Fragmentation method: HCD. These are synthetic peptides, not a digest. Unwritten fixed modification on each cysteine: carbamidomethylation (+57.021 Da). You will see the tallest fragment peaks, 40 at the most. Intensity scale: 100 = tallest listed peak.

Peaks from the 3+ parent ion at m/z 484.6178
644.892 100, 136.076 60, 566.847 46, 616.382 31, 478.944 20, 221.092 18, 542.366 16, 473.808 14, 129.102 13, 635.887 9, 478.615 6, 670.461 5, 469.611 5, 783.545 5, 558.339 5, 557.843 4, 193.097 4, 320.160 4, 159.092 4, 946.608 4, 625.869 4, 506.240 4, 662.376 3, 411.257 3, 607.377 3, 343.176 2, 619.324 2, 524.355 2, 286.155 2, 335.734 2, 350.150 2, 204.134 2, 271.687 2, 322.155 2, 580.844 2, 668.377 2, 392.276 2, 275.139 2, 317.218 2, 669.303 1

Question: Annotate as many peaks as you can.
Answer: 204.134 y2 +GK, 317.218 y3 +L, 542.366 y5 +PK, 271.687 y5++, 670.461 y6 +K, 335.734 y6++, 783.545 y7 +L, 392.276 y7++, 946.608 y8 +Y, 473.808 y8++, 566.847 y9++ +W, 616.382 y10++ +V, 411.257 y10+++, 644.892 y11++ +G, 221.092 b2 +YG, 320.160 b3 +V, 506.240 b4 +W, 669.303 b5 +Y, 129.102 y1-H2O, 558.339 y9-NH3++, 193.097 a2, 478.615 prec-H2O+++, 478.944 prec-NH3+++, 286.155 internal VW, 322.155 internal WY-CO, 343.176 internal GVW, 350.150 internal WY, 136.076 imm Y, 159.092 imm W

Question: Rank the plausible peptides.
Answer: YGVWYLKPKLGK [secure, 99%]